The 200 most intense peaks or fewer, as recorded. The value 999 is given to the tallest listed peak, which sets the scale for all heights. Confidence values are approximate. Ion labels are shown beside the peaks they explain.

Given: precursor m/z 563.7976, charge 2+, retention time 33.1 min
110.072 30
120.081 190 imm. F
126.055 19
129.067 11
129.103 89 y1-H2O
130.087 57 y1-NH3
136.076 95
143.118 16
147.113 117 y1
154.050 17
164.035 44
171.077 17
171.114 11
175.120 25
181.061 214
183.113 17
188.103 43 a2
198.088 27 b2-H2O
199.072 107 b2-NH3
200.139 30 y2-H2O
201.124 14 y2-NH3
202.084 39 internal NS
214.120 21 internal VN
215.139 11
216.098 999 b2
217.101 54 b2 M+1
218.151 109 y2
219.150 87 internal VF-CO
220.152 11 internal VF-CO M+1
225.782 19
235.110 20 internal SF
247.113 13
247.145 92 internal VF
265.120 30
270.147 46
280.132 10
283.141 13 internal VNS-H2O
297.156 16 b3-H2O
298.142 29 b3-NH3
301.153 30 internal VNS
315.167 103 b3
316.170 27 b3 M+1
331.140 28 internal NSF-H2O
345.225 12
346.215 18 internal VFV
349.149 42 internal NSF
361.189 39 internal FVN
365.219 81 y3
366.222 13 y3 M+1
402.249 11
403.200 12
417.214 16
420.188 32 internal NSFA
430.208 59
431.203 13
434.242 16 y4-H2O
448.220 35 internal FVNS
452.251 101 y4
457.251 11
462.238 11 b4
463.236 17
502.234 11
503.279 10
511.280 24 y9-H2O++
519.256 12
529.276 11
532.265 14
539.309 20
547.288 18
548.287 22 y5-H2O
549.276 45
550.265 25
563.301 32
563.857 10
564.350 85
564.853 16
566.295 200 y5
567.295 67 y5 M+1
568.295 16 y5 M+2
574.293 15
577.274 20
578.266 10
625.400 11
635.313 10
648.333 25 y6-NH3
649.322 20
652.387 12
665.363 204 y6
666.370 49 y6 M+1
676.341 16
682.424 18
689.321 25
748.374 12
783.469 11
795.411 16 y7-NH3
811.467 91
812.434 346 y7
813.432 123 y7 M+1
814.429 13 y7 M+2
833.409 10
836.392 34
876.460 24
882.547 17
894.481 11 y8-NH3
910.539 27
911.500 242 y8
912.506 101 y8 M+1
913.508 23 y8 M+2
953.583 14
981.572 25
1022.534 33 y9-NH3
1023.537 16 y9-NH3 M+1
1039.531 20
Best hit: SQVFVNSFAK
Match probability: 99%
Precursor mass error: -1.1 ppm
Backbone bonds with an ion: 8 of 9
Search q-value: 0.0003
Measured neutral mass: 1125.581 Da
Order not shown by the fragments: S1-Q2
Probable second peptide in the scan: RVEYSLQYIHGIGR/3 at m/z 564.31, with y1 175.120, y3 345.225, y4 402.249, y5 539.309, b5 635.313, y6 652.387, b7 876.460

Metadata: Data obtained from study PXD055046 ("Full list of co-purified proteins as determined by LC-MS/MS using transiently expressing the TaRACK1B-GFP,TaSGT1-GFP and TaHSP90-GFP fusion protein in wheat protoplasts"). This one is from Triticum aestivum. GFP-tagged wheat proteins TaRACK1B, TaSGT1 and TaHSP90 were transiently expressed in wheat protoplasts and immunoprecipitated to identify their co-purifying interacting proteins by LC-MS/MS. Each run holds the pull-down of one bait protein. Protoplasts harvested 16 h after transfection, lysed, immunoprecipitated on beads, glycine elution; SDS lysis, overnight trypsin digestion, C18 desalting; nanoLC (Easy nLC) Q Exactive LC-MS/MS, data-dependent acquisition. Proteins were subjected to digestion with trypsin. Acquired with HCD fragmentation.